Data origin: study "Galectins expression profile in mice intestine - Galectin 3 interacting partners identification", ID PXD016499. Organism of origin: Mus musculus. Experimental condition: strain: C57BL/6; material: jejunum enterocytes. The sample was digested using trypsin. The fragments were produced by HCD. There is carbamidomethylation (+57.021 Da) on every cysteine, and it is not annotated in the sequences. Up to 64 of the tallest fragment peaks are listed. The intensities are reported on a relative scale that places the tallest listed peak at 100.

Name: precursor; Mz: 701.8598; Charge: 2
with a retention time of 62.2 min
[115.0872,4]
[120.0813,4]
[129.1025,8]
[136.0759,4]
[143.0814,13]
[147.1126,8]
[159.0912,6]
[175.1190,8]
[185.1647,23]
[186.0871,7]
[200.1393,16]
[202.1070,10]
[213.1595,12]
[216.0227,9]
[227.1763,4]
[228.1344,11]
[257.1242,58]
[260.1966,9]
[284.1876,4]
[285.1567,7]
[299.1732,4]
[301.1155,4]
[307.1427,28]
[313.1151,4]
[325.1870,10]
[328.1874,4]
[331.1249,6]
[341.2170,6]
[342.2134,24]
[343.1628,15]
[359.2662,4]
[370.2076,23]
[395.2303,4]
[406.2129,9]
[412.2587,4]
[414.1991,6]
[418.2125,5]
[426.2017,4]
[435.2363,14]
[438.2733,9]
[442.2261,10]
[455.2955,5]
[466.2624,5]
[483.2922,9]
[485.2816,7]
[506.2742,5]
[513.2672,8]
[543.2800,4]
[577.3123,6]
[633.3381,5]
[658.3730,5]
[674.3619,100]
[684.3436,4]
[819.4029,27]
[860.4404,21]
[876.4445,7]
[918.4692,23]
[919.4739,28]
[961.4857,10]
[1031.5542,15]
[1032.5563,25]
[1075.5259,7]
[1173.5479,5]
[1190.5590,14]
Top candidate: VLDNTWPAAPYR
Est. probability: 0.99
Competing matches: none
Modifications: none
Molecular formula: C65H95N17O18
Theoretical neutral mass: 1401.7041 Da
Precursor mass error: +0.7 ppm
Explained intensity: 37%
Taxon: Mus musculus
Observed mass: 1401.705 Da
Ion assignments:
674.3619 → y(6)+
185.1647 → a(2)+
860.4404 → y(7)+
343.1628 → int(LDN)
1190.5590 → y(10)+
435.2363 → y(3)+
213.1595 → b(2)+
442.2261 → b(4)+
961.4857 → y(8)+
175.1190 → y(1)+
1075.5259 → y(9)+
331.1249 → int(DNT)
159.0912 → Imm-W
577.3123 → y(5)+
1173.5479 → y(10)-NH3+
506.2742 → y(4)+
418.2125 → y(3)-NH3+
313.1151 → int(DNT-H2O)
136.0759 → Imm-Y
328.1874 → b(3)+
543.2800 → b(5)+
Another precursor seems to contribute: AANILVGENLVCK/2 at m/z 700.88, with b(2)+ 143.0814, y(1)+ 147.1126, b(3)+ 257.1242, y(2)+ 307.1427, b(4)+ 370.2076, y(3)+ 406.2129, b(5)+ 483.2922, y(5)+ 633.3381, y(7)+ 819.4029, y(8)+ 918.4692, y(9)+ 1031.5542